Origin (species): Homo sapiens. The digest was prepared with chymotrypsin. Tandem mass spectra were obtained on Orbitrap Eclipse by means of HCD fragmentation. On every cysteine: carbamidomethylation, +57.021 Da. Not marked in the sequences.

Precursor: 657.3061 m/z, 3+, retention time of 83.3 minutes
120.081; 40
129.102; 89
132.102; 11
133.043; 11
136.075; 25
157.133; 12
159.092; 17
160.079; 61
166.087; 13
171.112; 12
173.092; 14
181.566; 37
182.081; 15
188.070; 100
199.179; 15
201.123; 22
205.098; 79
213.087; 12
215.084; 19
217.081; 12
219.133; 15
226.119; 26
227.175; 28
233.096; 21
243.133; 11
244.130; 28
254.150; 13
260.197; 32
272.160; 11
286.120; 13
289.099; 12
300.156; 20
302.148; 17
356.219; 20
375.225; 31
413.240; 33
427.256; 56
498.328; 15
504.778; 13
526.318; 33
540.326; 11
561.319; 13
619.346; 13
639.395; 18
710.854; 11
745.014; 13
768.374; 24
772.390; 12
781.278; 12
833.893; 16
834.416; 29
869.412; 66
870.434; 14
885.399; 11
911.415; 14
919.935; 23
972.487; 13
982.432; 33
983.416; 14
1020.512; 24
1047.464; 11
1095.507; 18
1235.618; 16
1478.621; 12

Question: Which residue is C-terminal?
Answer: L/I (leucine or isoleucine).

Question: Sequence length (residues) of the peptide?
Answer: Number of residues: 18.

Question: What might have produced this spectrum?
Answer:
1. MTAMDNASKNASEMIDKL	very strong

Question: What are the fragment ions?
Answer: y1 +L = 132.102; y2 +K = 260.197; y3 +D = 375.225; y5 +MI = 619.346; y9 = 1020.512; y11 +SK = 1235.618; y13^2 +NA = 710.854; y14^2 +D = 768.374; y15^2 +M = 833.893; y16^2 +A = 869.412; y17^2 +T = 919.935; b2 +MT = 233.096; y17-NH3^2 = 911.415; b2-H2O = 215.084; b3-H2O = 286.120; a2 = 205.098

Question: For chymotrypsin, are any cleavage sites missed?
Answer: None.